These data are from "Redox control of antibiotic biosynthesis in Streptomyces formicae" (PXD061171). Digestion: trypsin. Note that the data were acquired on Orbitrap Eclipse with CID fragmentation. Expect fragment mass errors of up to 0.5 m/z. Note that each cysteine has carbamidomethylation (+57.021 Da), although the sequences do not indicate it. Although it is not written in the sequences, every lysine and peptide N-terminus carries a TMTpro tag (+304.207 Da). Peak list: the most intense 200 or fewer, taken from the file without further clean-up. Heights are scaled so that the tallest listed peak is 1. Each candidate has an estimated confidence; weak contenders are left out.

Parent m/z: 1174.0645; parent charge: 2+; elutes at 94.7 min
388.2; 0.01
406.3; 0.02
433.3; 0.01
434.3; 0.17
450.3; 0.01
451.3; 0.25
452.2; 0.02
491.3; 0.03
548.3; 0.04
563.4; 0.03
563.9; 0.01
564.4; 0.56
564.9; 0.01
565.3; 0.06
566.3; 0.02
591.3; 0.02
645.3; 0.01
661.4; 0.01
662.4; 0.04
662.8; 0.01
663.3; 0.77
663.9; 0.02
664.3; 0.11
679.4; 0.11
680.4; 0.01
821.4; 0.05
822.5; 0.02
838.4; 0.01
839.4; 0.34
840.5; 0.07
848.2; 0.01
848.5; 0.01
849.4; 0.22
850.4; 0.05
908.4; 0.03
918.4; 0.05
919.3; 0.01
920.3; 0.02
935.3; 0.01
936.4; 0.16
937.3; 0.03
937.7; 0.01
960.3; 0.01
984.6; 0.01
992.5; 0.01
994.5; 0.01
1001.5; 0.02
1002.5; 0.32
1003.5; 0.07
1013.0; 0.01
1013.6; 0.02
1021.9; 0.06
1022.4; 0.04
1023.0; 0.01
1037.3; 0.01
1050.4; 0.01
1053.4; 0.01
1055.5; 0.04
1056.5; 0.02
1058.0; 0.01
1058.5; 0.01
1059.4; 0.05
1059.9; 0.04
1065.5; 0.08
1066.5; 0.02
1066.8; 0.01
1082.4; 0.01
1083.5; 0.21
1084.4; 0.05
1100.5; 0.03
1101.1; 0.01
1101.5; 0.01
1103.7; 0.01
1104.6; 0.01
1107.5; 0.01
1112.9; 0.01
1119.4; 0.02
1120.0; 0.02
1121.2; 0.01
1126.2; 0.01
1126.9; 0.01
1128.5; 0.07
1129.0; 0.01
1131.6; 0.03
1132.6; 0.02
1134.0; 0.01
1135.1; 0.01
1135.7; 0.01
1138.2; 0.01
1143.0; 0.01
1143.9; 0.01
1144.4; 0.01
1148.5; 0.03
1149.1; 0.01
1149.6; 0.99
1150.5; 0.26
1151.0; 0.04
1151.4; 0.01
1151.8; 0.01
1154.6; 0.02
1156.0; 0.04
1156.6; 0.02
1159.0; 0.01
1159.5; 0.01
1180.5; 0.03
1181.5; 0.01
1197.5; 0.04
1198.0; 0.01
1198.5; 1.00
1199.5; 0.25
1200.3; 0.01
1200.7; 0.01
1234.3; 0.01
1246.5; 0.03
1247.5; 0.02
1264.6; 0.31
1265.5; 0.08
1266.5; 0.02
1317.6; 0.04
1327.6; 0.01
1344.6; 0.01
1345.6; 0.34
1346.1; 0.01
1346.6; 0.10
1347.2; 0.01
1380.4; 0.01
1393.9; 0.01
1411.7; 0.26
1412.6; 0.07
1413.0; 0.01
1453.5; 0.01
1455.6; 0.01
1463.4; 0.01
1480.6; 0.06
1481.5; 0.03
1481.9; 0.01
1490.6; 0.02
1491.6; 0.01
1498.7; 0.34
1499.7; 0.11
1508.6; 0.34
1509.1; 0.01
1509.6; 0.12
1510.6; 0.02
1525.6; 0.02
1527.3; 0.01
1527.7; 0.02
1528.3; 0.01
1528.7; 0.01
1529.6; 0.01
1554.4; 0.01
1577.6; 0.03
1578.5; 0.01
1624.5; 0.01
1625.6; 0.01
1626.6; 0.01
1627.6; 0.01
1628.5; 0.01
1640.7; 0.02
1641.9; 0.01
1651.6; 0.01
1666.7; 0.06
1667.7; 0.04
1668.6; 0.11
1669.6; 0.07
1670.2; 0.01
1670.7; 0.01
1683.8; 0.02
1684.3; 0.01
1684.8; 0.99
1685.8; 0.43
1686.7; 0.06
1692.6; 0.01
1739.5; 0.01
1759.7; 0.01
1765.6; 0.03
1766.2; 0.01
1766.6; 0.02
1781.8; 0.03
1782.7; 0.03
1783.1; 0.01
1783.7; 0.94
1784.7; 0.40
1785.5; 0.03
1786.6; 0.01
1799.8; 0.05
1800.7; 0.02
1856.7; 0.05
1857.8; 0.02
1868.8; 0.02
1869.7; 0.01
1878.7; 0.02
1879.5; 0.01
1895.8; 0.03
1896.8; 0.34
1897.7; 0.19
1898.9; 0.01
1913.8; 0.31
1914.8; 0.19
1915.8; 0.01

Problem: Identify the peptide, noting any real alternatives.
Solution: EGGDWSFDFYCDLK
Confidence in the match: 99%

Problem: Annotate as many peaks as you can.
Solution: b8 at 1198.5, y6 at 1149.6, y10 at 1684.8, b12 at 1783.7, b4 at 663.3, y2 at 564.4, y10 M+1 at 1685.8, b12 M+1 at 1784.7, y4 at 839.4, b13 at 1896.8, y9 at 1498.7, b9 at 1345.6, b10 at 1508.6, y5 at 1002.5, y7 at 1264.6, y13 at 1913.8, y6 M+1 at 1150.5, y8 at 1411.7, b8 M+1 at 1199.5, y1 at 451.3, b5 at 849.4, b7 at 1083.5, y13 M+1 at 1914.8, b13 M+1 at 1897.7, b1 or y1-NH3 at 434.3, b6 at 936.4, b11 at 1668.6, y3 at 679.4, y9 M+1 at 1499.7, b7-H2O at 1065.5, y7 M+1 at 1265.5, y8 M+1 at 1412.6, y4 M+1 at 840.5, y5 M+1 at 1003.5, b11 M+1 at 1669.6, y10-H2O at 1666.7, b7 M+1 at 1084.4, b6-H2O at 918.4, b5 M+1 at 850.4, y11 at 1799.8, y3-NH3 at 662.4, b3 at 548.3, a7 at 1055.5, a9 at 1317.6, b12-H2O at 1765.6, b2 at 491.3, y7-H2O at 1246.5, y13-H2O at 1895.8, a6 at 908.4, y11-H2O at 1781.8, b6 M+1 at 937.3, y6-H2O at 1131.6, b8-H2O at 1180.5, a11 at 1640.7, y11 M+1 at 1800.7, b7-H2O M+1 at 1066.5, b10-H2O at 1490.6, a1 at 406.3, y6-H2O M+1 at 1132.6, y1 M+1 at 452.2, y7-H2O M+1 at 1247.5, b10-H2O M+1 at 1491.6, b6-H2O M+1 at 919.3, y3 M+1 at 680.4, b8-H2O M+1 at 1181.5

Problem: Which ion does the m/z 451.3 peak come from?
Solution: The peak at m/z 451.3 belongs to y1, i.e. the last residue (K), charge 1+.

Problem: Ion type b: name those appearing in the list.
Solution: b2, b3, b4, b5, b6, b7, b8, b9, b10, b11, b12 and b13.

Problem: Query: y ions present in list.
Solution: y1, y2, y3, y4, y5, y6, y7, y8, y9, y10, y11 and y13.

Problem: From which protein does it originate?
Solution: 5-carboxymethyl-2-hydroxymuconate semialdehyde dehydrogenase (KY5_2590c, A0A291Q7U1), residues 479 to 492.